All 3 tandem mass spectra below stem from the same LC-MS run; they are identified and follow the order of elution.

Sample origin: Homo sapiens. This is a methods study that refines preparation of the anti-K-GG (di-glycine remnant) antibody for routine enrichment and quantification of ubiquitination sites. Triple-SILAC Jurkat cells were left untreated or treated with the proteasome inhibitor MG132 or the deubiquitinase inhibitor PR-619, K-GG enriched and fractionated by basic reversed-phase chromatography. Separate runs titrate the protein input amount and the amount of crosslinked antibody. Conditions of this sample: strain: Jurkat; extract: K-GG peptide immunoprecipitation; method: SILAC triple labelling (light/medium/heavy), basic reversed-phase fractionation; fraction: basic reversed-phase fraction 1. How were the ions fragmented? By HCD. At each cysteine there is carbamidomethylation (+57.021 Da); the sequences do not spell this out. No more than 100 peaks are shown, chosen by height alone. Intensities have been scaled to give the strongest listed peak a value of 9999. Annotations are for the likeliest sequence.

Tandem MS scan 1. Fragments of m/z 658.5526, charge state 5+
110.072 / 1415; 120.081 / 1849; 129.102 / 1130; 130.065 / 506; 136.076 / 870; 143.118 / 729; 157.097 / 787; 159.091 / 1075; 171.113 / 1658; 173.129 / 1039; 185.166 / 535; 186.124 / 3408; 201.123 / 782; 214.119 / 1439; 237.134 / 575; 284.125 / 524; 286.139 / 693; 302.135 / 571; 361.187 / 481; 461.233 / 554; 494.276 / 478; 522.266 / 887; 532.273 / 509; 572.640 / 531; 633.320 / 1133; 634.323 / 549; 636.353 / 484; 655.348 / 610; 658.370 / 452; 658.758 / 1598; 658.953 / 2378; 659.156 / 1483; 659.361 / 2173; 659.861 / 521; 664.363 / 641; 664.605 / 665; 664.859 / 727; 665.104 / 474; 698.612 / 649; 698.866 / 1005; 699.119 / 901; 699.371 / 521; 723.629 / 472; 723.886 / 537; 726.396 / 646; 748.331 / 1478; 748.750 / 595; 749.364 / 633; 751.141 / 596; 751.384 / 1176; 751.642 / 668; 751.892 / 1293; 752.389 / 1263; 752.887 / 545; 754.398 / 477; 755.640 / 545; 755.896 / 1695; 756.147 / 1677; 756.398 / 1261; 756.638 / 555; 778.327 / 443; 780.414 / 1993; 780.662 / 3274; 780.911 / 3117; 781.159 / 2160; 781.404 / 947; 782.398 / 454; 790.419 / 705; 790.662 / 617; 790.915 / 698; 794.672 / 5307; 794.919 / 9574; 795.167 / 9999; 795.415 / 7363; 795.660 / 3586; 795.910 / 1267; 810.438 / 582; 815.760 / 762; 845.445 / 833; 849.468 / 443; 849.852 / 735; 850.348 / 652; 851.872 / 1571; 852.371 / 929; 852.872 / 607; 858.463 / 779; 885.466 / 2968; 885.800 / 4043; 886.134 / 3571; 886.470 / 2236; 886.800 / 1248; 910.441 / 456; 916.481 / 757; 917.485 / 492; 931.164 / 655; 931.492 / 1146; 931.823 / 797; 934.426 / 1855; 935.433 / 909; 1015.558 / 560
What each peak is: y4 461.233, y5 +A 532.273, y6 +T 633.320, y8 +WD 934.426, y20 3+ 782.398, y23 3+ +PLV 885.466, b2 +LG 171.113, y1-H2O 129.102, a2 143.118, immonium H 110.072, immonium F 120.081, immonium W 159.091, y6 isotope 634.323, y23 3+ isotope 885.800, y23 3+ 2nd isotope 886.134, y23 3+ 3rd isotope 886.470, y8 isotope 935.433
Interpretation: LGVEVHPLVFHTNRGPIKFNVWDTAGQEK (0.90)

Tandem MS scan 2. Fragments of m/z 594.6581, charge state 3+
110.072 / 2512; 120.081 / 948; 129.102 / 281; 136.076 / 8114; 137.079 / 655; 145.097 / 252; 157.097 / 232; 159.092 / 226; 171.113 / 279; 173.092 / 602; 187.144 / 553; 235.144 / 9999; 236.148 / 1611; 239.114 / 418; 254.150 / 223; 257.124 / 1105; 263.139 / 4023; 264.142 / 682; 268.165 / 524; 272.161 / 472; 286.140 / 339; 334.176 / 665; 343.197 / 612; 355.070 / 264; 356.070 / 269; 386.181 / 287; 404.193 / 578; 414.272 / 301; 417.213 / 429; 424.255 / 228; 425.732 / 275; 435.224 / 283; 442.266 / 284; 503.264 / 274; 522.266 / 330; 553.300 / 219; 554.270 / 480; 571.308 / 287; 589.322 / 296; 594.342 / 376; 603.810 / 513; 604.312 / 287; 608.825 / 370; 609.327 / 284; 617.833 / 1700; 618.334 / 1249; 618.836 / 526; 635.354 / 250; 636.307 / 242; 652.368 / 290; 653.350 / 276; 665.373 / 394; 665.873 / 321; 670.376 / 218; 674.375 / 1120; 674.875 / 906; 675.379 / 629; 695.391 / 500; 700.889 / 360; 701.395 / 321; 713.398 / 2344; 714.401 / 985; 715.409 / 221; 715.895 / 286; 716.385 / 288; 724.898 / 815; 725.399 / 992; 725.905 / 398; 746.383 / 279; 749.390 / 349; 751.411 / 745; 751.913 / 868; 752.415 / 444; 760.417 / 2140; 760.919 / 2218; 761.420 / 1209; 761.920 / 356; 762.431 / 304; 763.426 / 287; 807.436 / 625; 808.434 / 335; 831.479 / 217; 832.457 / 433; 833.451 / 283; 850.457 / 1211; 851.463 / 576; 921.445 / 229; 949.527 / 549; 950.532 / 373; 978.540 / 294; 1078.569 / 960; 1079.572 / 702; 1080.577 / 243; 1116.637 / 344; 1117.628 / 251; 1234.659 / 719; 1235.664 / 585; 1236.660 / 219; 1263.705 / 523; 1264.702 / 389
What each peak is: y2 +HT 257.124, y3 +F 404.193, y4 +V 503.264, y6 +PL 713.398, y7 +H 850.457, y7 2+ 425.732, y8 +V 949.527, y9 +E 1078.569, y10 2+ +V 589.322, y11 +G 1234.659, y11 2+ 617.833, y12 2+ +L 674.375, y13 2+ +T 724.898, y14 2+ +A 760.417, b2 +YV 263.139, b3 +A 334.176, b4 +T 435.224, y2-H2O 239.114, y3-H2O 386.181, y6-H2O 695.391, y11-H2O 2+ 608.825, y12-H2O 2+ 665.373, y13-H2O 2+ 715.895, y14-H2O 2+ 751.411, b4-H2O 417.213, a2 235.144, GV-CO internal 129.102, AT-CO internal 145.097, GV internal 157.097, VA internal 171.113, AT internal 173.092, VAT-H2O internal 254.150, VAT internal 272.161, GVE internal 286.140, ATLG internal 343.197, PLVFH internal 594.342, immonium H 110.072, immonium F 120.081, immonium Y 136.076, immonium Y isotope 137.079, a2 isotope 236.148, b2 isotope 264.142, y11-H2O 2+ isotope 609.327, y11 2+ isotope 618.334, y11 2+ 2nd isotope 618.836, y12-H2O 2+ isotope 665.873, y12 2+ isotope 674.875, y12 2+ 2nd isotope 675.379, y6 isotope 714.401, y6 2nd isotope 715.409, y13 2+ isotope 725.399, y13 2+ 2nd isotope 725.905, y14-H2O 2+ isotope 751.913, y14-H2O 2+ 2nd isotope 752.415, y14 2+ isotope 760.919, y14 2+ 2nd isotope 761.420, y14 2+ 3rd isotope 761.920, y7 isotope 851.463, y8 isotope 950.532, y9 isotope 1079.572, y9 2nd isotope 1080.577, y11 isotope 1235.664, y11 2nd isotope 1236.660
Interpretation: YVATLGVEVHPLVFHT (0.99)

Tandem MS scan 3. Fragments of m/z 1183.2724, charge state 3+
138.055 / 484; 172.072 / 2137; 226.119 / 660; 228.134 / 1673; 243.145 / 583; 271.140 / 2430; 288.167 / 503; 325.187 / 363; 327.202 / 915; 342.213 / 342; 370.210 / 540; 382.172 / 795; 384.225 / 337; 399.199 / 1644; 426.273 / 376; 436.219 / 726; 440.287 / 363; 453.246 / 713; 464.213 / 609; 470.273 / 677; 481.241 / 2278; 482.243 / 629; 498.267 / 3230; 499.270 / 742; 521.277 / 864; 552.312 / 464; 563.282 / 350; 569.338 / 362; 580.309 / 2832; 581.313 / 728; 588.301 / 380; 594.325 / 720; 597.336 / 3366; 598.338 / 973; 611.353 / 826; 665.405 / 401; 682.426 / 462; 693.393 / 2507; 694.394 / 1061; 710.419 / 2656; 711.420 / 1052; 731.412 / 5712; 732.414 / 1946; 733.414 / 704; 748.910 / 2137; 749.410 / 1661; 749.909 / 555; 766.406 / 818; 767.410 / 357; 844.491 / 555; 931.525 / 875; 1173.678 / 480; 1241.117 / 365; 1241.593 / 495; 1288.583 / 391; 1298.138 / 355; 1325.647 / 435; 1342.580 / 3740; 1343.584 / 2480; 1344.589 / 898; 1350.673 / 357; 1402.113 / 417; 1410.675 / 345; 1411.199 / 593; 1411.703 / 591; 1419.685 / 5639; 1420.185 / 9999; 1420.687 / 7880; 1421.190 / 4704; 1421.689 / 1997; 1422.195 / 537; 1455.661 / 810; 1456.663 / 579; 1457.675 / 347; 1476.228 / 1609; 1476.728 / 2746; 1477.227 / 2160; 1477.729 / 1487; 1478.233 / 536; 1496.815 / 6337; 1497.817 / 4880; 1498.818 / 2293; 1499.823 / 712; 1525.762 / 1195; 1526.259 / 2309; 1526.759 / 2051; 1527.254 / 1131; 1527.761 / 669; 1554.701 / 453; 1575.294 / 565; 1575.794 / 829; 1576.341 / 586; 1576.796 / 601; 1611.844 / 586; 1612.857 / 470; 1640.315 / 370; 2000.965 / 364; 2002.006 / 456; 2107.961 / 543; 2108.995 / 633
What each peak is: y10 1173.678, y13 +PPE 1496.815, y13 2+ 748.910, y14 +D 1611.844, y18 2000.965, y22 2+ 1241.117, y25 2+ +PFL 1419.685, y26 2+ +I 1476.228, y27 2+ +V 1525.762, y28 2+ +V 1575.294, b2 +GN 172.072, b3 +V 271.140, b4 +Q 399.199, b5 +V 498.267, b6 +V 597.336, b7 +I 710.419, y25-H2O 2+ 1410.675, y25-NH3 2+ 1411.199, b4-NH3 382.172, b5-NH3 481.241, b6-NH3 580.309, b7-NH3 693.393, a3 243.145, a5 470.273, a6 569.338, a7 682.426, VQ internal 228.134, VQV internal 327.202, VQVV internal 426.273, QVVI internal 440.287, PFLTE internal 588.301, b5-NH3 isotope 482.243, b5 isotope 499.270, b6-NH3 isotope 581.313, b6 isotope 598.338, b7-NH3 isotope 694.394, b7 isotope 711.420, y13 2+ isotope 749.410, y13 2+ 2nd isotope 749.909, y25-NH3 2+ isotope 1411.703, y25 2+ isotope 1420.185, y25 2+ 2nd isotope 1420.687, y25 2+ 3rd isotope 1421.190, y26 2+ isotope 1476.728, y26 2+ 2nd isotope 1477.227, y26 2+ 3rd isotope 1477.729, y13 isotope 1497.817, y13 2nd isotope 1498.818, y13 3rd isotope 1499.823, y27 2+ isotope 1526.259, y27 2+ 2nd isotope 1526.759, y27 2+ 3rd isotope 1527.254, y28 2+ isotope 1575.794, y14 isotope 1612.857
Interpretation: GNVQVVIPFLTESYSSSQDPPEKSIPICTLKN (0.90)